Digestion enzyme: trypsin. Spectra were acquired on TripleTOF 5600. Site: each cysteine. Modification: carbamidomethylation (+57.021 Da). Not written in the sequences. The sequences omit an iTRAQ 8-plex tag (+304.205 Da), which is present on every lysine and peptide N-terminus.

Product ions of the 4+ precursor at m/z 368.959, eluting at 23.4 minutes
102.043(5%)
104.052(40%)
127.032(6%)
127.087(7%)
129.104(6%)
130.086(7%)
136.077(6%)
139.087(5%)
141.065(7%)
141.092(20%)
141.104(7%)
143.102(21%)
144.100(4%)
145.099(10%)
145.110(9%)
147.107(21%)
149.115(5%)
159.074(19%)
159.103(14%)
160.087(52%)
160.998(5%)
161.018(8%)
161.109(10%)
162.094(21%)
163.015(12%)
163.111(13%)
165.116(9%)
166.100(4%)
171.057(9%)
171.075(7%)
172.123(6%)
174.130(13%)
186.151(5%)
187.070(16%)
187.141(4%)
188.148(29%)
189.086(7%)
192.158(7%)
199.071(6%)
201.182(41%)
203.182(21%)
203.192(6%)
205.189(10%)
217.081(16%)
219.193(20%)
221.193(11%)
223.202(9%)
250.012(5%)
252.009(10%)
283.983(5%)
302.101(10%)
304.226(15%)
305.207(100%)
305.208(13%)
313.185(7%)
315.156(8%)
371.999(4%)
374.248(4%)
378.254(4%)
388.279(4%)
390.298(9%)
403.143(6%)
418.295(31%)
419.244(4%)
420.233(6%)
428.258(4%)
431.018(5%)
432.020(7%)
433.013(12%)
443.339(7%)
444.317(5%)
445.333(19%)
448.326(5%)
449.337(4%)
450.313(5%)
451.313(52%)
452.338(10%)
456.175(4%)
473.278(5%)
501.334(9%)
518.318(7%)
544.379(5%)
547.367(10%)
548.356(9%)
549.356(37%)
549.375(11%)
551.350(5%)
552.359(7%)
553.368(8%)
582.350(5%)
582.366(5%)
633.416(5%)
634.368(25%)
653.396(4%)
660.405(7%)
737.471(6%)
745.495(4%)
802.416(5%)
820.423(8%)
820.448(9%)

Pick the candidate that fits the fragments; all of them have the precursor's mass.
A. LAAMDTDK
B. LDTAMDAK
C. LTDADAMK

Selected: C, LTDADAMK.

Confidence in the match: very strong, 99%
Peak assignments:
m/z 451.313: y1
m/z 104.052: immonium M
m/z 418.295: b1
m/z 634.368: b3
m/z 501.334: b2-18
m/z 390.298: a1
m/z 820.423: b5
m/z 420.233: y5^2
m/z 582.366: y2
m/z 802.416: b5-18
m/z 653.396: y3